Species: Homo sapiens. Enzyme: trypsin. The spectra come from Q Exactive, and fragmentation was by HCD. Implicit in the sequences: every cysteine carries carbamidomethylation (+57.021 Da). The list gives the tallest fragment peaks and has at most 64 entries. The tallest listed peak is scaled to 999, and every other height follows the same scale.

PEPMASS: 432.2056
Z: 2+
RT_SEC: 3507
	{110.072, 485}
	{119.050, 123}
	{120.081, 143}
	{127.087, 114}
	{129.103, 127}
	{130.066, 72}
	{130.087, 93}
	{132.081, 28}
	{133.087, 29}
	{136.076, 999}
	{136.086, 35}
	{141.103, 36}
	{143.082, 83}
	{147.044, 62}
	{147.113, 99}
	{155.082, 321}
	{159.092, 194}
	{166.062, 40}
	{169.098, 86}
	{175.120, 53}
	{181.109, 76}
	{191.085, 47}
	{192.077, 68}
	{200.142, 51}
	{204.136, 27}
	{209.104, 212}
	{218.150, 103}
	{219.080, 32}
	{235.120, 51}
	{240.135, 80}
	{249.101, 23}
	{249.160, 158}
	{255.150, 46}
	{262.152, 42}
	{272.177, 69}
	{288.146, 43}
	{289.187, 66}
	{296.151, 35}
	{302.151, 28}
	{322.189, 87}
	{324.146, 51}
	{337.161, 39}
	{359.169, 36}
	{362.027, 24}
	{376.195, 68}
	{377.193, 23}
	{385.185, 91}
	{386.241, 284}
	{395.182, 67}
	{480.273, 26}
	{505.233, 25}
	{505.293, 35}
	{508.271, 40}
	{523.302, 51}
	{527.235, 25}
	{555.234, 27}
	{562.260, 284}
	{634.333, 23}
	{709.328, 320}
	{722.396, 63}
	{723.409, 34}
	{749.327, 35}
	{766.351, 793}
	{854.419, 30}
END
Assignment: PGFGENSR
Match probability: 99%
Alternative assignments: -
Error: +3.8 ppm; Explained intensity: 32%; Protein's organism: Homo sapiens; Measured neutral mass: 862.397 Da; Termini: one end was not made by the enzyme; Order not fixed by the main ion series: none
Assigned peaks: {"y1 +R": 175.12, "y2 +S": 262.15, "y3 +N": 376.20, "y4 +E": 505.23, "y5 +G": 562.26, "y6 +F": 709.33, "y7 +G": 766.35, "b2 +PG": 155.08, "b3 +F": 302.15, "b4 +G": 359.17, "y7-17": 749.33, "a2": 127.09, "imm F": 120.08}